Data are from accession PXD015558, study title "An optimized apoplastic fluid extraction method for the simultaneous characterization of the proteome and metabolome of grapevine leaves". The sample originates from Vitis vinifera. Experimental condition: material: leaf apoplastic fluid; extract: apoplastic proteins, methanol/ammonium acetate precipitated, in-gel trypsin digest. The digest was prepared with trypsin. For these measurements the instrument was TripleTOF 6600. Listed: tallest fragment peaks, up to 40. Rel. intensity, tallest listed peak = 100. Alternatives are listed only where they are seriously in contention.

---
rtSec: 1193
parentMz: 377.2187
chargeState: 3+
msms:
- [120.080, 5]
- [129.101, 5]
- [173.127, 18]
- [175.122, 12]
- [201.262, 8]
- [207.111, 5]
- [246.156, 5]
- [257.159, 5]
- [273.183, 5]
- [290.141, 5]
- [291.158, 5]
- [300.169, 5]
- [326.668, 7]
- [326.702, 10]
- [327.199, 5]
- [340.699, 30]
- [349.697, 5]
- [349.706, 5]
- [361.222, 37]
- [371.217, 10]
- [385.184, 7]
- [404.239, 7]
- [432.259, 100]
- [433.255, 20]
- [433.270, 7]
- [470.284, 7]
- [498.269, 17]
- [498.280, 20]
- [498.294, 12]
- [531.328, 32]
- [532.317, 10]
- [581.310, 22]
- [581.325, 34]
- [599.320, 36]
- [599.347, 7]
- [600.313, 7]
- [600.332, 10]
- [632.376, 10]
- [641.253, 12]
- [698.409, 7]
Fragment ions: 175.12 = y1, 361.22 = y3, 432.26 = y4, 531.33 = y5, 632.38 = y6, 498.28 = b6, 300.17 = b7++, 349.71 = b8++, 257.16 = y2-NH3, 581.33 = b7-H2O, 340.70 = b8-H2O++, 470.28 = a6, 371.22 = prec-H2O+++, 433.26 = y4 M+1, 433.27 = y4 M+1
Sequences that fit:
- GRGGGLTVASVR 99%
PTMs: none
Chemical formula: C46H84N18O15
Calculated mass: 1128.6364 Da
Mass error: -1.8 ppm
Matched intensity: 58%